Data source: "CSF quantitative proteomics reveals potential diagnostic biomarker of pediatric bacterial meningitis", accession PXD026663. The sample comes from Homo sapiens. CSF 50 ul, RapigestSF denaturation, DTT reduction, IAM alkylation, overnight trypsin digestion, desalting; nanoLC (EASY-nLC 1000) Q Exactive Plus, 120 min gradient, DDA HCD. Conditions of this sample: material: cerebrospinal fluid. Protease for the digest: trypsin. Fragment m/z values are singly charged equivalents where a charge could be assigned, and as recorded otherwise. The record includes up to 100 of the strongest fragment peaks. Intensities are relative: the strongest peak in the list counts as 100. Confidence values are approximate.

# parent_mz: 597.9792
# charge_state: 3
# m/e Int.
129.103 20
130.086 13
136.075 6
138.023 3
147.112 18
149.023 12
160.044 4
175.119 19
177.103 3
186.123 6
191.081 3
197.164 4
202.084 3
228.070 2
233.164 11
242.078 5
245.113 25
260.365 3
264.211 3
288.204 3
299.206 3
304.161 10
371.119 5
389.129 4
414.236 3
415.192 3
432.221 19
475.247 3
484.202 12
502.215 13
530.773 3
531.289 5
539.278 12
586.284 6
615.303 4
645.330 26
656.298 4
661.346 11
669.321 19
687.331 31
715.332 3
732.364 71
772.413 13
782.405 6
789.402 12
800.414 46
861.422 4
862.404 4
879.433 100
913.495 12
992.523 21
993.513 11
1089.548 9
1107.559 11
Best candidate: [+57.0215]-KIDGDTIIFSNVQER
Probability: 55%
Other candidates: K[+57.0215]IDGDTIIFSNVQER (confidence 25%); something else (confidence 20%)
Protein: Neuronal cell adhesion molecule (NRCAM, Q92823) | Protein's organism: Homo sapiens | Neutral mass: 1790.916 Da
Peak identities under the best match:
- y1, 175.119
- b1, 186.123
- internal SN, 202.084
- b2, 299.206
- y2, 304.161
- internal DGDT, 389.129
- b3, 414.236
- y3-NH3, 415.192
- y3, 432.221
- y4, 531.289
- b5, 586.284
- y5, 645.330
- y11^2, 661.346
- b6-H2O, 669.321
- b6, 687.331
- y6-NH3, 715.332
- y6, 732.364
- b7-H2O, 782.405
- b7, 800.414
- y7-H2O, 861.422
- y7-NH3, 862.404
- y7, 879.433
- b8, 913.495
- y8, 992.523